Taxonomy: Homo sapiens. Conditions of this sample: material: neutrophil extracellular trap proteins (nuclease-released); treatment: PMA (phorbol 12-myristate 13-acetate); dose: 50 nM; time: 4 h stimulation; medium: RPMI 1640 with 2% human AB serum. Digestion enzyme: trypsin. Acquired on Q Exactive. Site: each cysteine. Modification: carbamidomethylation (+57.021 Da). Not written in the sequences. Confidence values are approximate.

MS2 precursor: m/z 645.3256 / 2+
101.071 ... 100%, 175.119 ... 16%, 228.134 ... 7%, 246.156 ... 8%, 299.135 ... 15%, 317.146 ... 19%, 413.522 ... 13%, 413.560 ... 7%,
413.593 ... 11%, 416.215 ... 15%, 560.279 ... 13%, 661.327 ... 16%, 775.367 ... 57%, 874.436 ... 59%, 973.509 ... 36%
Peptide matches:
1. TSQVVNTANEAR | confident
Chemical formula: C51H88N18O21; Source protein: Inter-alpha-trypsin inhibitor heavy chain H1 (ITIH1, P19827); Protein's organism: Homo sapiens; Observed mass: 1288.637 Da; Termini: one end was not made by the enzyme
Matched peaks: Imm-Q = 101.071; y1 = 175.119; internal QV = 228.134; y2 = 246.156; b3-H2O = 299.135; b3 = 317.146; b4 = 416.215; y5 = 560.279; y6 = 661.327; y7 = 775.367; y8 = 874.436; y9 = 973.509